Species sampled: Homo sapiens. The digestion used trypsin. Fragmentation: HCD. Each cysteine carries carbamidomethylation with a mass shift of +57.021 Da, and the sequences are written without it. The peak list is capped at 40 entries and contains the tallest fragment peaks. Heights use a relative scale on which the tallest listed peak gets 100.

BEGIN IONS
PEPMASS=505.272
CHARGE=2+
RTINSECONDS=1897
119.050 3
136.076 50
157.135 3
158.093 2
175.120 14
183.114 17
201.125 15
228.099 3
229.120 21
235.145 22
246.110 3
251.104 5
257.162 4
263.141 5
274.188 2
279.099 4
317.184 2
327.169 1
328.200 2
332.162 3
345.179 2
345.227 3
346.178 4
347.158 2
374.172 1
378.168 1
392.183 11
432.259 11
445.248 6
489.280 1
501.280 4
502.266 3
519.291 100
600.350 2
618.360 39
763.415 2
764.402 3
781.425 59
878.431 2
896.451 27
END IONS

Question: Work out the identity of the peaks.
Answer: {"136.076": "immonium Y", "158.093": "y1-NH3", "175.120": "y1", "201.125": "a2", "228.099": "SSA-H2O internal", "229.120": "b2", "235.145": "YV-CO internal", "246.110": "SSA internal", "251.104": "DY-CO internal", "257.162": "y2-NH3", "263.141": "YV internal", "274.188": "y2", "279.099": "DY internal", "328.200": "y3-NH3", "345.179": "VSSA internal", "345.227": "y3", "374.172": "b3-H2O", "378.168": "DYV internal", "392.183": "b3", "432.259": "y4", "501.280": "y5-H2O", "502.266": "y5-NH3", "519.291": "y5", "600.350": "y6-H2O", "618.360": "y6", "763.415": "y7-H2O", "764.402": "y7-NH3", "781.425": "y7", "896.451": "y8"}

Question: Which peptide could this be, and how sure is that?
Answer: IDYVSSAVR - near certain

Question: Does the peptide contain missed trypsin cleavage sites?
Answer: No site was missed.

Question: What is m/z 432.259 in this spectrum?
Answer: It is y4 at m/z 432.259: the last 4 residues (SAVR), charge 1+.

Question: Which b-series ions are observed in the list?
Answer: b2 and b3.

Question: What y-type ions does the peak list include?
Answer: y1, y2, y3, y4, y5, y6, y7 and y8.